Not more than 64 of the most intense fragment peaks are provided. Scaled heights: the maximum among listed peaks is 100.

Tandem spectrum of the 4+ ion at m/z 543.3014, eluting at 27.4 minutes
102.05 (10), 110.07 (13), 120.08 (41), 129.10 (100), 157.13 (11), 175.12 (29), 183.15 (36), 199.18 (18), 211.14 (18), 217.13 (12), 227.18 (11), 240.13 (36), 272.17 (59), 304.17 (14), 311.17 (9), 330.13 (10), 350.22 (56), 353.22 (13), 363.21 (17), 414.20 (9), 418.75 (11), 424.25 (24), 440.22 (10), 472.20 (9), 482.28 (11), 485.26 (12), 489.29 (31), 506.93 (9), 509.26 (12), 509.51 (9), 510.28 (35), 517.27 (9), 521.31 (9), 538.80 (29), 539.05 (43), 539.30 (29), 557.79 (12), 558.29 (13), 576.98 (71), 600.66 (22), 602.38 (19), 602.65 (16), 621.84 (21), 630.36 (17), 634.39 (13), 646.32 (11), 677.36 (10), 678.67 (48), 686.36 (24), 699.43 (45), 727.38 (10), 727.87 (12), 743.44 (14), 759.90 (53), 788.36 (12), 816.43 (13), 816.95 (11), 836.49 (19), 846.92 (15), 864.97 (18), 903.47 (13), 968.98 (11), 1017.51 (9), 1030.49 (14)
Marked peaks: 175.12 y1+ +R, 489.29 y3+ +WK, 602.38 y4+ +L, 699.43 y5+ +P, 350.22 y5++, 836.49 y6+ +H, 418.75 y6++, 557.79 y8++ +YD, 621.84 y9++ +K, 686.36 y10++ +E, 759.90 y11++ +F, 506.93 y11+++, 816.43 y12++ +I, 864.97 y13++ +P, 576.98 y13+++, 600.66 y14+++ +A, 677.36 y10-H2O++, 240.13 b2-H2O+, 353.22 b3-H2O+, 424.25 b4-H2O+, 521.31 b5-H2O+, 634.39 b6-H2O+, 727.38 b12-H2O++, 727.87 b12-NH3++, 102.05 a1+, 538.80 prec-H2O++++, 539.05 prec-NH3++++, 183.15 int PI-CO, 211.14 int PI, 110.07 imm. H, 120.08 imm. F, 539.30 prec-NH3++++ 13C, 558.29 y8++ 13C
Likeliest peptide: EKLAPIFEKYDHPLWKR (confident)
Modifications: none; Matched intensity: 59%; Cleavages seen: 12 of 16; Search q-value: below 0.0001; Protein match: Glycosyl hydrolase family 109 protein 1 (Amuc_0017, B2UL75); Position in protein: 385-401

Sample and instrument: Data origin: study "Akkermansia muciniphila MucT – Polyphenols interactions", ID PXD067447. Organism: Akkermansia muciniphila ATCC BAA-835. Recorded for this sample: strain: MucT (ATCC BAA-835); material: cells; medium: basal medium; treatment: vehicle control; time: 21 h. Proteins were cut into peptides with trypsin. Fragmentation: HCD; instrument: Orbitrap Exploris 480.